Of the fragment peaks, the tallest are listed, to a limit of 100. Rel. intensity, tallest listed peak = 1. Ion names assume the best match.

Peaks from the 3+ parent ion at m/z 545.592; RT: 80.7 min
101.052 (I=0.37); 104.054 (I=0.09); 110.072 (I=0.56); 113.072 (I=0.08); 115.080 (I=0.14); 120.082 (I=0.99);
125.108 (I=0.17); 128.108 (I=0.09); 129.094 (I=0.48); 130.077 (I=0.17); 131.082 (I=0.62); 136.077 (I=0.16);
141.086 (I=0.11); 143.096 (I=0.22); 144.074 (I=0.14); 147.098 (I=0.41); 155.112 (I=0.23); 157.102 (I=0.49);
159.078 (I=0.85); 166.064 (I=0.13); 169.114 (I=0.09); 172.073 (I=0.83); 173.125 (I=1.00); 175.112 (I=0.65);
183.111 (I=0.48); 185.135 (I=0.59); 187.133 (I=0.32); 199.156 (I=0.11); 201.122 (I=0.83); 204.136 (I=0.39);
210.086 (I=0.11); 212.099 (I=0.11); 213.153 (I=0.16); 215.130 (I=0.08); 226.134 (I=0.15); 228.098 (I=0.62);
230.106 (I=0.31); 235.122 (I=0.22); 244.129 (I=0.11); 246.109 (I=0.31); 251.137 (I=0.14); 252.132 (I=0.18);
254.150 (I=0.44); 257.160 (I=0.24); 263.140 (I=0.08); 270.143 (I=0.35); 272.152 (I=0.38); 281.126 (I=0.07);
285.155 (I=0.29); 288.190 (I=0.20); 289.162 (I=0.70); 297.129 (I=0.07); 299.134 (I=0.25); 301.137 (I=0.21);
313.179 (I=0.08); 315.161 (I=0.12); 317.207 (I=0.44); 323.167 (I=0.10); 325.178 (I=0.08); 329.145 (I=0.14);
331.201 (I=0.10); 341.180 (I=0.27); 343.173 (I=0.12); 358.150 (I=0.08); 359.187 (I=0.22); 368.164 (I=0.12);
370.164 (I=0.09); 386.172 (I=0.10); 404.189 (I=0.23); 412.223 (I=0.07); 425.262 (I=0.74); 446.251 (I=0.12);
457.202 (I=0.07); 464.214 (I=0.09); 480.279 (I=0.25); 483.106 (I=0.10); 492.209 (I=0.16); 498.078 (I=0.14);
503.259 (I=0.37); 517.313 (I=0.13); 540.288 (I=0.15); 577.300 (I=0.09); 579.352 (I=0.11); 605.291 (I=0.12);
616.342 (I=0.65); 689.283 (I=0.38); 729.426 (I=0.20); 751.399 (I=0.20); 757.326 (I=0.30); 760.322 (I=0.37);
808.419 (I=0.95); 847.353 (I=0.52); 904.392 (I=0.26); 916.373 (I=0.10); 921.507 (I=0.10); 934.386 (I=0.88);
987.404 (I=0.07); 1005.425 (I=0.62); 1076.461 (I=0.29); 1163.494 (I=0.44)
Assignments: [(425.262, "y3 +HIR"), (540.288, "y4 +D"), (689.283, "y5 +C[Methylthio]"), (760.322, "y6 +A"), (847.353, "y7 +S"), (934.386, "y8 +S"), (1005.425, "y9 +A"), (1076.461, "y10 +A"), (1163.494, "y11 +S"), (201.122, "b2 +LS"), (359.187, "b4 +SA"), (916.373, "y8-H2O"), (987.404, "y9-H2O"), (183.111, "b2-H2O"), (270.143, "b3-H2O"), (341.180, "b4-H2O"), (173.125, "a2"), (228.098, "int SSA-H2O"), (246.109, "int SSA"), (110.072, "imm H")]
First choice: LSSALSAASSAC[Methylthio]DHIR, probability 99%
Modified residues: methylthio (MMTS) blocking on C12; Monoisotopic mass: 1633.7552 Da; Share of listed intensity explained: 32%; Residues the ladder does not order: L1-S2, S3-A4, H14-R16

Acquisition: Source organism: Solanum tuberosum. The sample: material: tuber tissue. The enzyme used for digestion was trypsin. Instrument: Q Exactive.